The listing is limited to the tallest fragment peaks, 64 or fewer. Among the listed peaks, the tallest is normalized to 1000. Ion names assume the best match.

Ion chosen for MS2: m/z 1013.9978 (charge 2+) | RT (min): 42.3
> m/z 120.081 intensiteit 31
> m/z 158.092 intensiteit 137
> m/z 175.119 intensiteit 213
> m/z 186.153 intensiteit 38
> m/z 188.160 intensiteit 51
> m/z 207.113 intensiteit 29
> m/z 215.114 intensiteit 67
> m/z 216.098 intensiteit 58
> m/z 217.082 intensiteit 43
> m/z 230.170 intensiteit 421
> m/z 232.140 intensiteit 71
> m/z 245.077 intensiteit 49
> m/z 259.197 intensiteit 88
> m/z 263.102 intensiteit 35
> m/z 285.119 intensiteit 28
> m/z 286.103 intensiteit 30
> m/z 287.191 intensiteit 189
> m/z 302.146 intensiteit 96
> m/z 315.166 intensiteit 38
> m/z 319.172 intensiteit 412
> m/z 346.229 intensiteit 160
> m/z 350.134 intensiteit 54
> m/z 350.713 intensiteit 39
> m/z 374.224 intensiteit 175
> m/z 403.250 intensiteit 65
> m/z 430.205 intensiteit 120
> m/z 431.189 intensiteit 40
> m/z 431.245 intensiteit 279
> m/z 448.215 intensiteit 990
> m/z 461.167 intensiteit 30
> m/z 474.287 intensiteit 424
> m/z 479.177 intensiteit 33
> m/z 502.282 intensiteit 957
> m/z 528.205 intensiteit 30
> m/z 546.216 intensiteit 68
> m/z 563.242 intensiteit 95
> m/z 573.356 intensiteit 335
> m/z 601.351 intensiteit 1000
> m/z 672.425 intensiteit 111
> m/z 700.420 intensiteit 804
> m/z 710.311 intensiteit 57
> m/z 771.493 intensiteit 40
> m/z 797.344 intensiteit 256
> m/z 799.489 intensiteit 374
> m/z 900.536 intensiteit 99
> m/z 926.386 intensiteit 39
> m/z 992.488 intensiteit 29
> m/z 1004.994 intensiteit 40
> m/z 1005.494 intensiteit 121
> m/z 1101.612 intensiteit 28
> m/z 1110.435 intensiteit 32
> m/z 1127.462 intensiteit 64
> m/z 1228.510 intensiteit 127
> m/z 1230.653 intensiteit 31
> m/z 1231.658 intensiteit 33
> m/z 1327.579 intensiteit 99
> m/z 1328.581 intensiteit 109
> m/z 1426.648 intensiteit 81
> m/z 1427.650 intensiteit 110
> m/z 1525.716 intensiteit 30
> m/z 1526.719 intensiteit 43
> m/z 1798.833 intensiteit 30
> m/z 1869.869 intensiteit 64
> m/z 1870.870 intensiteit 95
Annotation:
immonium F	120.08
y1-NH3	158.09
y1	175.12
y2-NH3	215.11
int TN	216.10
int SE	217.08
intact tag	230.17
y2	232.14
int DE	245.08
a1	259.20
int FD	263.10
b1	287.19
y3-NH3	302.15
int VTN	315.17
y3	319.17
a2	346.23
int SFD	350.13
b2	374.22
a3	403.25
y4-H2O	430.21
y4-NH3	431.19
b3	431.25
y4	448.22
a4	474.29
int ESFD	479.18
b4	502.28
y5-NH3	546.22
y5	563.24
a5	573.36
b5	601.35
a6	672.43
b6	700.42
y6	710.31
a7	771.49
y7	797.34
b7	799.49
b8	900.54
y8	926.39
parent-H2O++	1004.99
parent-NH3++	1005.49
b10	1101.61
y10-NH3	1110.44
y10	1127.46
y11	1228.51
b11	1230.65
b11 isotope	1231.66
y12	1327.58
y12 isotope	1328.58
y13	1426.65
y13 isotope	1427.65
y14	1525.72
y14 isotope	1526.72
Assignment: [+229.1629]-GSGAVVVTNSESFDESGR (almost certain, 99%)
Formula: C81[13C]4H136N23[15N]O33 | Calculated monoisotopic mass: 2025.9806 Da | Mass error: +0.2 ppm | Measured neutral mass: 2025.981 Da | Residues whose order the peaks leave open: N9-S10

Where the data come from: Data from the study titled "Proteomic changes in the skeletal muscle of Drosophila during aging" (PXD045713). Sample species: Drosophila melanogaster. Recorded for this sample: run type: fraction series; strain: w1118; material: thorax (skeletal muscle), male; mixed conditions: age 1 week and 8 weeks; fraction: 2. The proteins had been digested by trypsin. The instrument in this experiment was Orbitrap Fusion; ions were fragmented by HCD.